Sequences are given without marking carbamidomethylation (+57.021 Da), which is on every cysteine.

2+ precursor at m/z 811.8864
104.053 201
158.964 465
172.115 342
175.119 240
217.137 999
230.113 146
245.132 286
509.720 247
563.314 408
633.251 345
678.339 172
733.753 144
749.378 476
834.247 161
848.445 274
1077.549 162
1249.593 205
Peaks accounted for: 175.12 y1 +R, 563.31 y5, 678.34 y6 +D, 749.38 y7 +A, 848.45 y8 +V, 1077.55 y10 +TQ, 1249.59 y12 +GD, 245.13 b2 +ML, 217.14 a2, 230.11 int TQ, 104.05 imm M
Likeliest peptide: MLEGDTQVADVTTSR - very strong
Modified residues: none | Chemical formula: C65H111N19O27S | Theoretical neutral mass: 1621.7618 Da | Error: -2.2 ppm | Bond coverage: 8 of 14 | Source protein: Fatty acid synthase (Fasn, P12785) | Location: 1069-1083 | Protein's organism: Rattus norvegicus | Precursor neutral mass: 1621.758 Da | Specificity: one end was not made by the enzyme | Residues the ladder does not order: M1-L2, G4-D5, T6-Q7, V11-S14

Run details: Organism(s): Rattus norvegicus. Conditions of this sample: method: nanoLC-MS/MS, data-dependent acquisition, label-free. Peptides were produced with trypsin as the protease.